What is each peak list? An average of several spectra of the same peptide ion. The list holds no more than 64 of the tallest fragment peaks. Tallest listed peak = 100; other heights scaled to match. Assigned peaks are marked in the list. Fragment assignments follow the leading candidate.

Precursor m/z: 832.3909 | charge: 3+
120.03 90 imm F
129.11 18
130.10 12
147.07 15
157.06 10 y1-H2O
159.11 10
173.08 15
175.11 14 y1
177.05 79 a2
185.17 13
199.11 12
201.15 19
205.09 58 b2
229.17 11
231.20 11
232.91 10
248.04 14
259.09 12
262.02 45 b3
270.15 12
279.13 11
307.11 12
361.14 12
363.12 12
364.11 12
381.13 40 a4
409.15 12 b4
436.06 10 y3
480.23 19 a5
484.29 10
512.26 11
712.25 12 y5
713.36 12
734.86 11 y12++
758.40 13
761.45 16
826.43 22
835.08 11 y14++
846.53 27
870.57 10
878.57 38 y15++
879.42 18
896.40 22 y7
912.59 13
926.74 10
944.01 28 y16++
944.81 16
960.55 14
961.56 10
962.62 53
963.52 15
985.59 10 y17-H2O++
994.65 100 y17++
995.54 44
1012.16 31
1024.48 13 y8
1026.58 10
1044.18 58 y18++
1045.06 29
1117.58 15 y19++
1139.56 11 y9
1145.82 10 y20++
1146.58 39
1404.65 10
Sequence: GFGFVTMSTVEEADKAIEM(ox)FNR [0.99]
Modifications: oxidation on M19
Elemental formula: C109H167N27O36S2
Theoretical neutral mass: 2494.1508 Da
Order not shown by the fragments: G1-F2, T9-V10, E11-A13, A16-I17, E18-M19, F20-N21

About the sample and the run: Source species: Zea mays. Tandem mass spectra were obtained by HCD. Low-resolution MS/MS; allow 0.5 m/z on fragment masses.